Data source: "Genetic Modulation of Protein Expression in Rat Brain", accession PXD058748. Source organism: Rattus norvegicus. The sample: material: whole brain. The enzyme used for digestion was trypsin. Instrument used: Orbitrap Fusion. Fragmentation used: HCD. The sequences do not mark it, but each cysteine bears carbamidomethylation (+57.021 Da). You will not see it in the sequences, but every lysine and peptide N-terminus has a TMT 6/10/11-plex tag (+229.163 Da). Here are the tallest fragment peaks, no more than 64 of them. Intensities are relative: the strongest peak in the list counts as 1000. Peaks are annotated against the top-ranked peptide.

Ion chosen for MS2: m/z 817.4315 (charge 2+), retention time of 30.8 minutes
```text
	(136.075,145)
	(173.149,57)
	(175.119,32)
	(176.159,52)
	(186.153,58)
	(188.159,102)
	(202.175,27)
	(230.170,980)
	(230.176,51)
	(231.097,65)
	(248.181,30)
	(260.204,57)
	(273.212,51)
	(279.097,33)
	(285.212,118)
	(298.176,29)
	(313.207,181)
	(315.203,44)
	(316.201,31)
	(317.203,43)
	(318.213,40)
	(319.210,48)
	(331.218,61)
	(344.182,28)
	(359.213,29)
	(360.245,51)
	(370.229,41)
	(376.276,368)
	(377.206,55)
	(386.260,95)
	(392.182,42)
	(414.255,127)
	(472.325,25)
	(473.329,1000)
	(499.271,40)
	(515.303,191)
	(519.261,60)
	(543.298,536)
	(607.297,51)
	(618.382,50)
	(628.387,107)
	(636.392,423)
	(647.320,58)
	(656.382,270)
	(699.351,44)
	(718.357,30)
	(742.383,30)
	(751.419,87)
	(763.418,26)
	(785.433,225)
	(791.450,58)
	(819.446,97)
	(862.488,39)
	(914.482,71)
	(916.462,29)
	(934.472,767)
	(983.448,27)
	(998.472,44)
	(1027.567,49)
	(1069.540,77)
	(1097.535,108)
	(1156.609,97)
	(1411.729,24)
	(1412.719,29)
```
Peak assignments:
376.276,y1 +K
473.329,y2 +P
636.392,y3 +Y
751.419,y4 +D
914.482,y5 +Y
1027.567,y6 +L
1156.609,y7 +E
377.206,b1 +M[Oxidation]
607.297,b3 +TE
998.472,b6 +LYD
618.382,y3-H2O
414.255,b2-CH4SO
543.298,b3-CH4SO
656.382,b4-CH4SO
819.446,b5-CH4SO
934.472,b6-CH4SO
1097.535,b7-CH4SO
785.433,parent-CH4SO++
344.182,int TEL
392.182,int LYD
136.075,immonium Y
230.170,tag ion
Interpretation: M[Oxidation]TELYDYPK (prob. 0.99)
Monoisotopic mass: 1632.8475 Da; Error: +0.6 ppm; Matched intensity: 71%; Cleavages seen: 8 of 8; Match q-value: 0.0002; Protein match: Prolyl endopeptidase (Prep, O70196); Location: 67-75; Residues whose order the peaks leave open: none